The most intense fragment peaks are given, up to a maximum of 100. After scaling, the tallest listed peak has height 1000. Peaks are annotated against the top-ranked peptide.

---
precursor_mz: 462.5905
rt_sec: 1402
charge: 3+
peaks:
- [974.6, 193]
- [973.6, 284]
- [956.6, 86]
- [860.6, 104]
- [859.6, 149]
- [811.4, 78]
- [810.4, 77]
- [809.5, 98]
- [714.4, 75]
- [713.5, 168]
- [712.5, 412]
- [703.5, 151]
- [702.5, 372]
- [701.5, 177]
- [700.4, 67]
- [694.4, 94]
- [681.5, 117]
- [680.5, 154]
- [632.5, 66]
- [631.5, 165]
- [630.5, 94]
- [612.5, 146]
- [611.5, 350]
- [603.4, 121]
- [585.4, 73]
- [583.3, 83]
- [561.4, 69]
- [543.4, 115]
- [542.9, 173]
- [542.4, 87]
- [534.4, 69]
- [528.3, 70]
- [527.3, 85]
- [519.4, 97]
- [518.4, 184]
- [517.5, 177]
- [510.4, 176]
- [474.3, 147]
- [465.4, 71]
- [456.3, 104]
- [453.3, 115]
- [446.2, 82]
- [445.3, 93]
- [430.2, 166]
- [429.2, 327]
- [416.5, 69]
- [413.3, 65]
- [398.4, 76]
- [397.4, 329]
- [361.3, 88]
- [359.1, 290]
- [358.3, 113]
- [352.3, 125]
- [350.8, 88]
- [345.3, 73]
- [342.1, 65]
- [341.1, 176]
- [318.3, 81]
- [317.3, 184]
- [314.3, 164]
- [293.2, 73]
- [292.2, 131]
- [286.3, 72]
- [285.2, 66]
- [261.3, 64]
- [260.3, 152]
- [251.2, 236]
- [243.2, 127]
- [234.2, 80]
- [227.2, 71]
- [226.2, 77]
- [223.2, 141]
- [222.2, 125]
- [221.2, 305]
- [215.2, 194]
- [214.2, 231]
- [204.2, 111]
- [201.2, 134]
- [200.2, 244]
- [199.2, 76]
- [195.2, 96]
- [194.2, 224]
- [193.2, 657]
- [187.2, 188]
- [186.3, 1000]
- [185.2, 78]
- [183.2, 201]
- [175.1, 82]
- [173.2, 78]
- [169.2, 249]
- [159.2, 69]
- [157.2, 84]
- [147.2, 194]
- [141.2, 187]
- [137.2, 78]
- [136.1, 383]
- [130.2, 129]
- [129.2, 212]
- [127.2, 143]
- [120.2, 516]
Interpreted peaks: 120.2: immonium F, 147.2: y1, 186.3: a2, 199.2: y3^2, 214.2: b2, 243.2: y2-17, 260.3: y2, 285.2: b3, 397.4: y3, 398.4: y3 isotope, 413.3: b4, 510.4: y4, 527.3: b5, 611.5: y5, 612.5: y5 isotope, 712.5: y6, 713.5: y6 isotope, 859.6: y7, 860.6: y7 isotope, 973.6: y8, 974.6: y8 isotope
Putative peptide: NVAQNFTTIHLK
Reliability: 0.99
PTMs: none; Precursor error: +2.4 ppm; Backbone bonds with an ion: 10 of 11; Protein: Uncharacterized protein (Nmar_0499, A9A1A9); Location: 67-78; Organism: Nitrosopumilus maritimus; Residues the ladder does not order: N1-V2

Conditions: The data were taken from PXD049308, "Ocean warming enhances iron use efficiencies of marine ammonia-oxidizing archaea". Sample source (organism): Nitrosopumilus maritimus SCM1. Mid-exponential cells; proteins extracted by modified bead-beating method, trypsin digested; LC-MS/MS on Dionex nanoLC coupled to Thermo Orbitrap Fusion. Conditions of this sample: strain: SCM1; material: whole cells; medium: trace metal clean medium with 1 mM ammonia. Digested with trypsin. For these measurements the instrument was Orbitrap Fusion. MS2 resolution: low (0.5 m/z tolerance).